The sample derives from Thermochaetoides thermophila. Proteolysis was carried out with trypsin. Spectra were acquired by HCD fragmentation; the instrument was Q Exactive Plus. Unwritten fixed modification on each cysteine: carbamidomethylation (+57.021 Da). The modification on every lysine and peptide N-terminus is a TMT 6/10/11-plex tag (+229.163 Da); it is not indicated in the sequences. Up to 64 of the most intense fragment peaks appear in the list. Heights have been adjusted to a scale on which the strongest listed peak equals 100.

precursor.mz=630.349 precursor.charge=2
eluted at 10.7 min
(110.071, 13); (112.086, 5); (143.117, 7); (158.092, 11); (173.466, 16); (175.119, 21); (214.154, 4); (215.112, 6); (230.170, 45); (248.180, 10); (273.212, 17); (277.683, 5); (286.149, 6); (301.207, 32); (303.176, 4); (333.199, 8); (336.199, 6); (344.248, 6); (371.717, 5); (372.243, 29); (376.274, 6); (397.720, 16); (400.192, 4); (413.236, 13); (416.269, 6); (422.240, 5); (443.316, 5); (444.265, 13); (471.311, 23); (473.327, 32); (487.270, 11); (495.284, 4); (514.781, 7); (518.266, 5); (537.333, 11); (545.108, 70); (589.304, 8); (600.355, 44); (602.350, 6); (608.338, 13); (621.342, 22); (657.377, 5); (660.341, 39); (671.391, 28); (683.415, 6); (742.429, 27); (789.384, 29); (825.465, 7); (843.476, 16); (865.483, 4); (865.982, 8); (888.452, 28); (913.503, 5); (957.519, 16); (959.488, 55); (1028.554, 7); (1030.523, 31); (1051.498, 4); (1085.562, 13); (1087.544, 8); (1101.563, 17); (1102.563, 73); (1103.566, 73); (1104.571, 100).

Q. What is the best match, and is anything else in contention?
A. AAVEAATNAGR
Probability correct: 99%

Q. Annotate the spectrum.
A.
mz,ion
112.086,imm R-NH3
158.092,y1-NH3
175.119,y1
215.112,y2-NH3
230.170,intact tag
273.212,a1
286.149,y3-NH3
301.207,b1
303.176,y3
344.248,a2
372.243,b2
400.192,y4-NH3
443.316,a3
471.311,b3
518.266,y5
589.304,y6
600.355,b4
621.342,p-H2O++
660.341,y7
671.391,b5
742.429,b6
789.384,y8
825.465,b7-H2O
843.476,b7
888.452,y9
957.519,b8
959.488,y10
1028.554,b9